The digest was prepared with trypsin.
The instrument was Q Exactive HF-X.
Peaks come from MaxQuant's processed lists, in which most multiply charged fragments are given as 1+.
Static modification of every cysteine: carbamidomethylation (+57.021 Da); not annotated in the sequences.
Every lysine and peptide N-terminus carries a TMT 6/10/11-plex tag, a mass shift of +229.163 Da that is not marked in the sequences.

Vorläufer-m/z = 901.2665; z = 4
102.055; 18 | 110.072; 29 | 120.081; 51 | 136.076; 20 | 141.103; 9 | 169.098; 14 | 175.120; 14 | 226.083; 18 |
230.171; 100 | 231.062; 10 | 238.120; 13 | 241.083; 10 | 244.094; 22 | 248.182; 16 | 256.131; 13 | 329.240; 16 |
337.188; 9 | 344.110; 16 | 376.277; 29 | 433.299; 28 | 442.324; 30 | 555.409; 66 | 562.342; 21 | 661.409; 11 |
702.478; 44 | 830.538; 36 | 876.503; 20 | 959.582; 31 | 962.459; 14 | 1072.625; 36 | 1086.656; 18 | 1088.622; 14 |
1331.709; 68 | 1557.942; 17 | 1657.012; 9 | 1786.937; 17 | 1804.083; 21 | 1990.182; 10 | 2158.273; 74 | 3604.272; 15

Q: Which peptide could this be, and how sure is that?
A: VLIFQEENEIPASVFVKQPVSGAVEGK
Confidence: 0.99
Next best: none

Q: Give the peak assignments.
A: imm(E) (102.055) | imm(F) (120.081) | PA-CO internal (141.103) | PA internal (169.098) | EN-H2O internal (226.083) | tag ion (230.171) | PAS-H2O internal (238.120) | EN internal (244.094) | PAS internal (256.131) | b1 (329.240) | y1 (376.277) | y2 (433.299) | b2 (442.324) | b3 (555.409) | y3 (562.342) | y4 (661.409) | b4 (702.478) | b5 (830.538) | y7 (876.503) | b6 (959.582) | y9 (1072.625) | b7 (1088.622) | b9 (1331.709) | y11 (1557.942) | y12 (1657.012) | y13 (1804.083) | y15 (1990.182) | y17 (2158.273)

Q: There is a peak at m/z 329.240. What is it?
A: At m/z 329.240: b1, corresponding to the first residue (V), charge 1+.

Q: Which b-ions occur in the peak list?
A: b1, b2, b3, b4, b5, b6, b7 and b9.

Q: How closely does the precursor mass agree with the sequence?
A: The mass error is -0.2 ppm, as the calculated m/z is 901.2667.